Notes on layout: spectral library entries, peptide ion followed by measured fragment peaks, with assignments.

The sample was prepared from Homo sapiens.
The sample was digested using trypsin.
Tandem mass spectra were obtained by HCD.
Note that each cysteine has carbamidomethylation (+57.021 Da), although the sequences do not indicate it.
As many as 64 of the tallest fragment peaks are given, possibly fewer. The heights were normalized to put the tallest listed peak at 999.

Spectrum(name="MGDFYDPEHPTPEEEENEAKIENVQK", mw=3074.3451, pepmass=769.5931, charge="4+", m_z=[101.071, 104.053, 110.071, 120.081, 126.055, 129.102, 130.086, 136.076, 138.055, 144.065, 147.113, 161.074, 168.065, 186.075, 187.144, 189.069, 204.086, 227.102, 235.106, 258.144, 275.171, 283.143, 304.095, 320.123, 364.161, 423.169, 445.749, 488.282, 617.326, 661.334, 707.669, 708.008, 730.408, 759.377, 760.911, 761.414, 762.384, 771.367, 783.037, 821.379, 821.710, 858.516, 875.450, 875.731, 884.493, 887.093, 887.440, 893.424, 924.763, 929.549, 963.109, 976.467, 982.116, 984.465, 984.775, 985.544, 992.479, 1034.494, 1042.502, 1050.486, 1051.499, 1053.495, 1061.002, 1174.056], ab=[143, 999, 282, 466, 291, 281, 92, 234, 756, 166, 181, 153, 232, 332, 257, 306, 792, 84, 169, 86, 96, 85, 679, 112, 167, 247, 93, 90, 115, 122, 95, 161, 189, 82, 133, 159, 213, 228, 356, 165, 272, 126, 88, 342, 111, 89, 101, 265, 201, 121, 210, 100, 420, 126, 90, 158, 419, 82, 128, 121, 429, 838, 87, 147], ann=["imm. Q", "imm. M", "imm. H", "imm. F", "", "y1-18", "y1-17", "imm. Y", "", "", "y1", "a2", "", "", "", "b2", "", "int PE", "", "y2-17", "y2", "", "b3", "int GDF", "int PEH", "", "", "y4", "y5", "", "y18(3+)", "y18(3+) M+1", "y6", "", "", "", "", "y13-18(2+)", "y20(3+)", "y21(3+)", "y21(3+) M+1", "y7", "", "y22(3+)", "", "", "", "y15(2+)", "y23(3+)", "y8", "y24(3+)", "", "y25(3+)", "", "", "", "y17(2+)", "", "", "", "", "", "y18(2+)", "y20(2+)"])
ID confidence: 99%

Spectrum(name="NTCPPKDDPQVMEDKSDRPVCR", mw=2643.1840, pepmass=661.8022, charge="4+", m_z=[101.071, 115.086, 119.081, 129.065, 129.102, 133.043, 143.081, 171.076, 175.118, 188.102, 198.087, 216.097, 226.118, 230.095, 262.085, 344.187, 358.116, 359.101, 376.128, 381.213, 456.205, 464.882, 465.216, 509.265, 531.270, 553.260, 554.256, 561.597, 566.778, 568.022, 572.940, 577.246, 604.271, 608.028, 608.528, 631.297, 633.289, 657.550, 657.796, 687.363, 696.819, 713.291, 724.674, 746.353, 751.350, 757.025, 761.414, 778.370, 801.870, 804.693, 810.372, 811.028, 824.889, 842.381, 847.373, 848.045, 858.912, 877.436, 911.364, 916.920, 928.379, 973.925, 1086.514, 1154.480], ab=[27, 40, 54, 51, 71, 414, 86, 112, 50, 244, 47, 220, 90, 41, 51, 87, 183, 28, 135, 26, 58, 54, 70, 287, 50, 202, 47, 41, 103, 46, 208, 51, 27, 48, 90, 242, 48, 167, 95, 51, 561, 27, 196, 391, 120, 999, 77, 112, 69, 104, 276, 174, 34, 56, 26, 44, 286, 47, 27, 60, 121, 59, 110, 50], ann=["imm. Q", "", "", "", "", "imm. C(cam)", "", "", "y1", "a2", "b2-18", "b2", "int PQ", "", "int TC", "y5(2+)", "b3-18", "b3-17", "b3", "", "int PKDD", "y11(3+)", "y11(3+) M+1", "y8(2+)", "y4", "int PPKDD", "", "", "y9(2+)", "y19(4+)", "y14(3+)", "b10(2+)", "", "y20(4+)", "", "y10(2+)", "y21(4+)", "precursor-17(4+)", "precursor-17(4+) M+1", "y5", "y11(2+)", "", "y18(3+)", "y12(2+)", "", "y19(3+)", "", "", "y13-17(2+)", "", "y13(2+)", "", "", "", "", "", "y14(2+)", "", "b8-17", "", "b8", "y16(2+)", "y18(2+)", ""])
ID confidence: 99%